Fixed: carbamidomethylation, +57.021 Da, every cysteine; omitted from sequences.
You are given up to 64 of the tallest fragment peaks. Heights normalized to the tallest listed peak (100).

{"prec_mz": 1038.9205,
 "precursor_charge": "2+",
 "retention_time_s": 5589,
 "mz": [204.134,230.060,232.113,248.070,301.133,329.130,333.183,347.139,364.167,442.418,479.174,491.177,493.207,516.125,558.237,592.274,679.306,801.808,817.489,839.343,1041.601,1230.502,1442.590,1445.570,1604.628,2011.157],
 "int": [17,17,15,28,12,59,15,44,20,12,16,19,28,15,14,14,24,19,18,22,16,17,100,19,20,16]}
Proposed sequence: KCSVCPDYDLCSVCEGK
Chance of being right: 0.90
PTMs: only the fixed ones; Formula: C83H133N23O31S4; Calculated monoisotopic mass: 2075.8421 Da; Precursor error: -7.5 ppm; Observed mass: 2075.826 Da; Specificity: one end was not made by the enzyme; Order not fixed by the main ion series: K1-V4, P6-D7, Y8-L10, C14-E15, G16-K17
Fragment annotation: 204.134 is y2+, 493.207 is y4+, 592.274 is y5+, 679.306 is y6+, 839.343 is y7+, 1230.502 is y10+, 1442.590 is y12+, 801.808 is y13++, 230.060 is int CS-H2O, 248.070 is int CS, 347.139 is int CSV, 491.177 is int PDYD

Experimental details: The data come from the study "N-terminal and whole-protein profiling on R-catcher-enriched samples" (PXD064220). Sample details: organism: Homo sapiens; material: cell line lysate, R-catcher-enriched proteins; treatment: R-catcher pull-down (N-terminal arginylation binder); extract: whole-protein tryptic digest, high-pH RPLC fractionated; fraction: high-pH fraction 08. Enzymatic digestion was performed using trypsin. The peptide ions were fragmented by HCD; the mass spectrometer was Q Exactive.